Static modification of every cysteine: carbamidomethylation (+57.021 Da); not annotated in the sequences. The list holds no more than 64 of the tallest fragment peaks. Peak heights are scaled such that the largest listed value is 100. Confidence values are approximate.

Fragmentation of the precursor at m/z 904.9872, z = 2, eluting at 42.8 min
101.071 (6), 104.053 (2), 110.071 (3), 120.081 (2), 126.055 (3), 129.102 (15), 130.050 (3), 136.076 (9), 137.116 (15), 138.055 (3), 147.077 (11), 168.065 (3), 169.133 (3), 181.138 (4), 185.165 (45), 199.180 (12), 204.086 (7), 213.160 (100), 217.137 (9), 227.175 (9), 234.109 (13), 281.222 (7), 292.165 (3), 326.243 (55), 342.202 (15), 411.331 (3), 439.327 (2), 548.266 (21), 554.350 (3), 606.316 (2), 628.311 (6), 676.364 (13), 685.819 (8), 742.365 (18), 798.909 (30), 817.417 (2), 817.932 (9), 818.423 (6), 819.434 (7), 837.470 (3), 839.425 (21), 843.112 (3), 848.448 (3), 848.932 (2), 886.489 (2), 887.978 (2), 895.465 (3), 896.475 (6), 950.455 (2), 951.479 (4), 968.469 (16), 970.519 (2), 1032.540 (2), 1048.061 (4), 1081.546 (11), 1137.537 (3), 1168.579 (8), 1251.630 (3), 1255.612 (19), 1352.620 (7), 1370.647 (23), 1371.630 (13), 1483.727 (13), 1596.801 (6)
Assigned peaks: {"y1 +Q": 147.077, "y2 +S": 234.109, "y5 +KGE": 548.266, "y6 +K": 676.364, "y7 +Y": 839.425, "y8 +E": 968.469, "y9 +L": 1081.546, "y10 +S": 1168.579, "y11 +S": 1255.612, "y11(2+)": 628.311, "y12 +D": 1370.647, "y12(2+)": 685.819, "y13 +L": 1483.727, "y13(2+)": 742.365, "y14 +L": 1596.801, "y14(2+)": 798.909, "y15(2+) +V": 848.448, "b2 +IV": 213.160, "b3 +L": 326.243, "b4 +L": 439.327, "b5 +D": 554.350, "y1-NH3": 130.050, "y8-H2O": 950.455, "y12-H2O": 1352.620, "a2": 185.165, "a4": 411.331, "p-NH3(2+)": 896.475, "int. LL-CO": 199.180, "int. LL": 227.175, "int. YK": 292.165, "int. LLD": 342.202, "imm(Q)": 101.071, "imm(Y)": 136.076}
Peptide matches: {"IVLLDSSLEYKKGESQ": "99%"}
Mods: none
Chemical formula: C80H133N19O28
Calculated monoisotopic mass: 1807.9567 Da
Mass error: +1.7 ppm
Matched intensity: 78%
Backbone bonds with an ion: 13 of 15
Protein's organism: Homo sapiens
Measured neutral mass: 1807.960 Da
Stretches of unproven order: K12-E14

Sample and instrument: The sample is from Homo sapiens. Conditions of this sample: material: cell lysate; method: SILAC, Q Exactive; silac pair: MCF-10A vs MCF-7. Precursor fragmentation: HCD.